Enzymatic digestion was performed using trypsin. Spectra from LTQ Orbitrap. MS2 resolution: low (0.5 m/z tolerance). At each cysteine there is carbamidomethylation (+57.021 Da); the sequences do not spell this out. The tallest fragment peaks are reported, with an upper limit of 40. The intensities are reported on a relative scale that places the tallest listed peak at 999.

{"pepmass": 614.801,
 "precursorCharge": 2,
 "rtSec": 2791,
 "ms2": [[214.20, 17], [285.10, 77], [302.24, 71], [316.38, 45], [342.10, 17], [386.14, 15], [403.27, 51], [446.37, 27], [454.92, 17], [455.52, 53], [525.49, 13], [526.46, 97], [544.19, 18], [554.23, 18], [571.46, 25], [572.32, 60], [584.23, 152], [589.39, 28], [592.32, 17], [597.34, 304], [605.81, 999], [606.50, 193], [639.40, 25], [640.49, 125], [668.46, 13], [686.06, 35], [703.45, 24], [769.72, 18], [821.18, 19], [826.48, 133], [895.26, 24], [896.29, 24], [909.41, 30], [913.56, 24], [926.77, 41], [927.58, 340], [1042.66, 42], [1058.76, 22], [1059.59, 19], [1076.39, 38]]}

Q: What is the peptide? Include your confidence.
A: WDTGENPIYK[+6.0201]
P(correct): 99%
Close rivals: none in contention

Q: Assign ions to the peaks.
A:
316.38: y2
526.46: y4
640.49: y5
826.48: y7
927.58: y8
1042.66: y9
302.24: b2
403.27: b3
589.39: b5
703.45: b6
913.56: b8
455.52: y8-H2O++
571.46: b5-H2O
572.32: b5-NH3
605.81: precursor-H2O++